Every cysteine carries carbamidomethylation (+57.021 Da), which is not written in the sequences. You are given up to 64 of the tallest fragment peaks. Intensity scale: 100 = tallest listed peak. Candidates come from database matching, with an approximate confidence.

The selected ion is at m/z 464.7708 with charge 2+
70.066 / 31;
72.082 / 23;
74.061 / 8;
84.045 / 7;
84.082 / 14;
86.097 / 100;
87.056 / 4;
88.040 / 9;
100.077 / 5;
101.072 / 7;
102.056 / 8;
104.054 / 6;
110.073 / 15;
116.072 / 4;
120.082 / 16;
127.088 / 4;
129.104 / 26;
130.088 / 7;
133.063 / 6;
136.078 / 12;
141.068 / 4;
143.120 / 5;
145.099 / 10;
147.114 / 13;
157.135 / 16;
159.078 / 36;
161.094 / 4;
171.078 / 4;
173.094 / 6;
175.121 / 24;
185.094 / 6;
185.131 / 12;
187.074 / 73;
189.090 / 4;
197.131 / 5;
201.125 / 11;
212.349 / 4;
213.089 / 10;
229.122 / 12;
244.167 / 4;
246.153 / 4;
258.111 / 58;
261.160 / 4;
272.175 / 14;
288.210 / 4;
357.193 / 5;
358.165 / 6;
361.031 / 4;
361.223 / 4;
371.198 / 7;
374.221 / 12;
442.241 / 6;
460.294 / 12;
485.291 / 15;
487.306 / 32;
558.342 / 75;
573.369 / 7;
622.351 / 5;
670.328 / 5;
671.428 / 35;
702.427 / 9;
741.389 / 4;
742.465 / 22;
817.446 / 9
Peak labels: 86.097 -> immonium L/I, 558.342 -> y5, 187.074 -> b2, 258.111 -> b3, 159.078 -> a2, 671.428 -> y6, 487.306 -> y4, 175.121 -> y1, 742.465 -> y7, 157.135 -> int(AL-CO), 185.131 -> int(AL), 374.221 -> y3, 88.040 -> a1, 101.072 -> immonium Q, 84.045 -> immonium Q-NH3, 371.198 -> b4, 442.241 -> b5, 357.193 -> y3-NH3
ID: DAALALQAR
Match probability: 99%
Modifications: none
Theoretical neutral mass: 927.5138 Da
Precursor error: +14.3 ppm
Matched intensity: 58%
Cleavages seen: 6 of 8
Protein: Alpha-1,3/1,6-mannosyltransferase ALG2 (ALG2, Q9H553)
Location: 35-43
Organism: Homo sapiens

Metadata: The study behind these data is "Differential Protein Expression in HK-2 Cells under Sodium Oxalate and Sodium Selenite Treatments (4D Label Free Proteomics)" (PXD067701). Source species: Homo sapiens. Sample conditions: strain: HK-2; material: cells. enzyme=trypsin. The peptide ions were fragmented by HCD; the mass spectrometer was Q Exactive.